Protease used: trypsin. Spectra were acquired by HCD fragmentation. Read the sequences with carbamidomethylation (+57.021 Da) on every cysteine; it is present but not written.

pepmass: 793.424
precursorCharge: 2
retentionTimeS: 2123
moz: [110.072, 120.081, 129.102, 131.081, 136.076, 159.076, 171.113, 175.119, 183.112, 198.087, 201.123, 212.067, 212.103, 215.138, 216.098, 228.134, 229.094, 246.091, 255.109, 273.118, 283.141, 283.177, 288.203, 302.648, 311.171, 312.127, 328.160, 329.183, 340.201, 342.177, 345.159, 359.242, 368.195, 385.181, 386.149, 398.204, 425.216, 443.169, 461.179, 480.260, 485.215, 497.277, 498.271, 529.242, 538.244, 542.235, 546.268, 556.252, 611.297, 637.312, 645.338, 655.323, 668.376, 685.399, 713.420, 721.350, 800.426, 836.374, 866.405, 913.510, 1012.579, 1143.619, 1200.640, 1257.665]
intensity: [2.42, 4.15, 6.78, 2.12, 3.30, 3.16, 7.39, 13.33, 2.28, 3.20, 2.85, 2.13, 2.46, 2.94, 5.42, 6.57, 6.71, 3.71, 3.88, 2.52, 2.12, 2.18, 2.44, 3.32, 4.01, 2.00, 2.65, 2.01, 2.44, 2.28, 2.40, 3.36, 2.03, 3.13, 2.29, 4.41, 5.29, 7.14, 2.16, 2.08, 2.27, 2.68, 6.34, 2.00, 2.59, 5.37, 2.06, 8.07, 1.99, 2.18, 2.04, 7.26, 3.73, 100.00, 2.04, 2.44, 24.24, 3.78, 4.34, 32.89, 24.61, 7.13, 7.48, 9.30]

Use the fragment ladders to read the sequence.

With m/z 793.424 and charge 2+, the precursor has a neutral mass of 1584.833 Da.

y fragments, read from the C-terminus, starting with one water and one proton (19.018):
y1 175.119: +156.101 = R
y2 288.203: +113.084 = L/I
y3 359.242: +71.039 = A
y 685.399: +326.157 = an open gap
y 800.426: +115.027 = D
y 913.510: +113.084 = L/I
y 1012.579: +99.069 = V
y 1143.619: +131.040 = M
y 1200.640: +57.021 = G
y 1257.665: +57.025 = G
How far from the last y ion to MH+? 328.18 = an open gap

Reading the b ions from the N-terminus, with a proton (1.007) as the start:
b2 171.113: +170.106 = a gap consistent with A + V, or G + L/I
b3 228.134: +57.021 = G
b4 329.183: +101.049 = T

Combined: [170.106]GTGGMVLD[326.157]ALR. These steps give only the mass of each gap. Each L may be isoleucine.

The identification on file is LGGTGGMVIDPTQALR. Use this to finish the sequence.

LG weighs 170.106, for the gap of 170.106.
PTQ weighs 326.159, for the gap of 326.157.
Whole peptide: calculated 1584.829 Da, measured 1584.833.

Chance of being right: 99%
Ion assignments: 175.12: y1+ +R, 288.20: y2+ +L, 359.24: y3+ +A, 685.40: y6+ +PTQ, 800.43: y7+ +D, 913.51: y8+ +I, 1012.58: y9+ +V, 1143.62: y10+ +M, 1200.64: y11+ +G, 1257.67: y12+ +G, 171.11: b2+ +LG, 228.13: b3+ +G, 329.18: b4+ +T, 668.38: y6-NH3+, 311.17: b4-H2O+, 368.20: b5-H2O+, 425.22: b6-H2O+, 556.25: b7-H2O+, 655.32: b8-H2O+, 131.08: internal-GT-CO, 159.08: internal-GT, 198.09: internal-GGT-H2O, 216.10: internal-GGT, 246.09: internal-GGM, 273.12: internal-GGTG, 345.16: internal-GGMV, 398.20: internal-PTQA